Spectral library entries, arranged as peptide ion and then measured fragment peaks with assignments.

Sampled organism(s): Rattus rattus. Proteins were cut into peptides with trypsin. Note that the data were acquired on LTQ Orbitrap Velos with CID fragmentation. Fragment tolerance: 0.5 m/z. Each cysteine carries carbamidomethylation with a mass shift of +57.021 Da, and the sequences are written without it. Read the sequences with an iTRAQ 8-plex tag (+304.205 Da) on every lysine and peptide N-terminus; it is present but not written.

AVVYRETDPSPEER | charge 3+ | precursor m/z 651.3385
- 201.08	2
- 219.11	3
- 300.23	2
- 304.25	9 = y2
- 305.34	2
- 330.20	2
- 347.22	2
- 348.21	6
- 376.33	5 = b1
- 429.22	2
- 434.33	6
- 447.32	6
- 451.40	3
- 464.35	3
- 469.26	6
- 475.40	5 = b2
- 533.79	15
- 560.42	4
- 568.54	3
- 569.34	29
- 574.34	5
- 575.53	2
- 584.12	4
- 586.09	3
- 587.46	5
- 597.95	3
- 601.64	4
- 610.63	4
- 611.76	2
- 615.12	2
- 615.86	2
- 617.20	3
- 619.78	91 = b8++
- 620.47	42
- 696.49	3 = y6-H2O
- 697.54	3
- 714.43	100 = y6
- 715.43	25 = y6 iso1
- 716.44	3
- 725.02	3
- 764.57	2
- 789.15	3 = y13++
- 811.22	3
- 820.52	3
- 824.86	18 = b12++
- 825.66	8
- 838.53	20
- 851.52	4
- 863.53	7
- 864.58	2
- 867.90	2
- 868.61	3
- 895.24	3
- 904.89	3
- 919.59	3
- 934.54	14
- 935.59	7
- 936.57	3
- 937.58	21
- 1066.56	11
- 1092.73	2
- 1094.72	2
- 1137.67	11
- 1238.71	3 = b8
Match confidence: near certain, 99%